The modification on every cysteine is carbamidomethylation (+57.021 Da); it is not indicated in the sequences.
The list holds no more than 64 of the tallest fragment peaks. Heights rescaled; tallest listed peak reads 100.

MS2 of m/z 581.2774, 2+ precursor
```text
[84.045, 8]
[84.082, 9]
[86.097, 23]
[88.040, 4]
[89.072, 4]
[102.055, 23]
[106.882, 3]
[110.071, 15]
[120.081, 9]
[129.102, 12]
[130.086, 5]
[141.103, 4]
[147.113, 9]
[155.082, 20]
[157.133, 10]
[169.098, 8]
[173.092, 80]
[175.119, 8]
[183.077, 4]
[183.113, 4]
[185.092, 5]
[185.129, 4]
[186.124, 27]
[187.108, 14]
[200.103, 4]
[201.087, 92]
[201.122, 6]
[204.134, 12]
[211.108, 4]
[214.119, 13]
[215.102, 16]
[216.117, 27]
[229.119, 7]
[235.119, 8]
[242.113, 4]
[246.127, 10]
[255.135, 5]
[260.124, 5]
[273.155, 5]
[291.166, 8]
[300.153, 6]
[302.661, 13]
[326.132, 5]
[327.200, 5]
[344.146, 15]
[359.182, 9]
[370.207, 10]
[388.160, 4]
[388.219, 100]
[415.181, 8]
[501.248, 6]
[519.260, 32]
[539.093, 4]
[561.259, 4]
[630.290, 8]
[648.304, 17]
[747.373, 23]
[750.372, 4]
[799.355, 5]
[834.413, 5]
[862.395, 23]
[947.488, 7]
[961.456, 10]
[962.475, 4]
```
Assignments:
84.05 → Imm-E-H2O
84.08 → Imm-K-NH3
88.04 → Imm-D
102.06 → Imm-E
129.10 → y1-H2O
130.09 → y1-NH3
147.11 → y1
173.09 → a2
183.08 → b2-H2O
185.09 → PS internal
186.12 → y2-H2O
187.11 → y2-NH3
201.09 → b2
201.12 → EV-CO internal
204.13 → y2
211.11 → EV-H2O internal
215.10 → VD internal
229.12 → EV internal
242.11 → PSG internal
273.16 → y3-H2O
291.17 → y3
300.15 → b3
326.13 → EVD-H2O internal
344.15 → EVD internal
370.21 → y4-H2O
388.22 → y4
415.18 → b4
501.25 → y5-H2O
519.26 → y5
630.29 → y6-H2O
648.30 → y6
747.37 → y7
862.40 → y8
961.46 → y9
Ranked matches:
- AEVDVEMPSGK, 99%
Theoretical neutral mass: 1160.5383 Da; Precursor error: +1.6 ppm; Backbone bonds with an ion: 9 of 10; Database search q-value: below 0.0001; Source protein: Protein AHNAK2 (EmuJ_000760400, A0A068YCK1); Species: Echinococcus multilocularis; Neutral mass: 1160.540 Da

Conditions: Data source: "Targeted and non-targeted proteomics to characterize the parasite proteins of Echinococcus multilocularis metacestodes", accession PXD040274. Organism(s): Echinococcus multilocularis. Experimental condition: material: metacestode vesicle tissue; method: nanoLC C18, Q Exactive, data-dependent label-free. The proteins underwent trypsin digestion. Peptide fragmentation: HCD.